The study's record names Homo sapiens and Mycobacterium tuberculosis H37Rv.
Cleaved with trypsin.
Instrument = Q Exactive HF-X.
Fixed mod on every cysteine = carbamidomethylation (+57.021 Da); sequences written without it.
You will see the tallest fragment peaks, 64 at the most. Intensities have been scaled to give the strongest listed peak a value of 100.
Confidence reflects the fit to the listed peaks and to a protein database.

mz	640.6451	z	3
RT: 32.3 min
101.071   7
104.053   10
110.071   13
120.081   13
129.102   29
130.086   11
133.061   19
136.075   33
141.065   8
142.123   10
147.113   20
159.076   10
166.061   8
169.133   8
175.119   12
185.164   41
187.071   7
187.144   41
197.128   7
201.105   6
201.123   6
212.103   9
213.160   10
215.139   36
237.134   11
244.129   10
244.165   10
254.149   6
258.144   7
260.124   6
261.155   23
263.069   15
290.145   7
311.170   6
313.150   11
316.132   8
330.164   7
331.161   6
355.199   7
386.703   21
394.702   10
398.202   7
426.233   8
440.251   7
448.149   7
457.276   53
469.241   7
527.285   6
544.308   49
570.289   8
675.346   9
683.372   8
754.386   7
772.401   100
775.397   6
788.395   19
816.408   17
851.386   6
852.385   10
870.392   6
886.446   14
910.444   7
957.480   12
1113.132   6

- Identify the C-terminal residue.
  That is lysine (K).

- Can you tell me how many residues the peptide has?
  Number of residues: 19.

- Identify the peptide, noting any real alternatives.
  ITGTATGVDM(ox)ANPMSPVNK, probability 99%

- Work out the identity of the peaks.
  m/z 772.401: y7
m/z 457.276: y4
m/z 544.308: y5
m/z 187.144: a2
m/z 215.139: b2
m/z 129.102: y1-H2O
m/z 261.155: y2
m/z 386.703: y7++
m/z 147.113: y1
m/z 816.408: b9
m/z 263.069: int DM(ox)
m/z 886.446: y8
m/z 957.480: y9
m/z 130.086: y1-NH3
m/z 104.053: Imm-M
m/z 244.129: y2-NH3
m/z 244.165: a3
m/z 159.076: int TG
m/z 675.346: y6
m/z 212.103: int NP
m/z 141.065: int TG-H2O
m/z 316.132: int PMS
m/z 683.372: b8-H2O
m/z 426.233: b5-H2O
m/z 258.144: int TGV
m/z 197.128: b2-H2O
m/z 440.251: y4-NH3
m/z 355.199: b4-H2O
m/z 448.149: int DM(ox)AN
m/z 398.202: int SPVN
m/z 754.386: y7-H2O
m/z 260.124: int TGT
m/z 254.149: b3-H2O
m/z 331.161: int TGTA
m/z 527.285: b6-H2O
m/z 311.170: int PVN

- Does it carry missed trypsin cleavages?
  None present.